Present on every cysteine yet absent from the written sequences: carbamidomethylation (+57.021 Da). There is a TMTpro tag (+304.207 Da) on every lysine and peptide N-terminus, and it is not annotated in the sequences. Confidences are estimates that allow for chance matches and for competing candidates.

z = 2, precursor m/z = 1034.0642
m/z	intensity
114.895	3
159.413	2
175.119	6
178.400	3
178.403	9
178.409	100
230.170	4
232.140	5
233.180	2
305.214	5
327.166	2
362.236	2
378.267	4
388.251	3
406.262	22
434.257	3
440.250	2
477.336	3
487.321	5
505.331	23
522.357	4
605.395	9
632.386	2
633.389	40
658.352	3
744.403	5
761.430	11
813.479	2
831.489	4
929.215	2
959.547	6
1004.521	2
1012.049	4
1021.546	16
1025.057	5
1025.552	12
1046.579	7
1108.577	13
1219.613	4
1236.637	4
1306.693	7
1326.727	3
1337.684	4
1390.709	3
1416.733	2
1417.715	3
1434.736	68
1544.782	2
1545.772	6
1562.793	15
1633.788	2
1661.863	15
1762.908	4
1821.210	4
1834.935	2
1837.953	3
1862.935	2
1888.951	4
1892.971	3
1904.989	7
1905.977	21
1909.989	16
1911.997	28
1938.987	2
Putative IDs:
  TVQPTQSPYPTQLFR, 99%
Explained intensity: 57%
Backbone bonds with an ion: 9 of 14
From protein: ETS-related transcription factor Elf-1 (ELF1, P32519)
Order not fixed by the main ion series: P8-Y9, P10-F14
Ion assignments:
175.12  y1
305.21  cleaved tag
327.17  internal QPT
378.27  a1
406.26  b1
440.25  internal PTQL
477.34  a2
487.32  b2-H2O
505.33  b2
605.40  a3
633.39  b3
744.40  y6-NH3
761.43  y6
813.48  b5-H2O
831.49  b5
959.55  b6
1004.52  y8-NH3
1021.55  y8
1025.06  precursor-H2O++
1025.55  precursor-NH3++
1046.58  b7
1108.58  y9
1219.61  y10-NH3
1236.64  y10
1306.69  b9
1337.68  y11
1416.73  y12-H2O
1417.72  y12-NH3
1434.74  y12
1544.78  y13-H2O
1545.77  y13-NH3
1562.79  y13
1661.86  y14

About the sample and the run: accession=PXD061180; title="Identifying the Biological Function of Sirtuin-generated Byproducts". The sample under study is from Homo sapiens. Sample conditions: strain: HCT116; material: cell lysate; extract: soluble fraction after 48-58 °C heat gradient; multiplexed treatments: water control, O-acetyl-ADP-ribose, ADP-ribose, nicotinamide, NAD, AMP (1 mM each). Enzymatic digestion was performed using trypsin. Acquisition details: instrument Orbitrap Fusion Lumos, fragmentation HCD.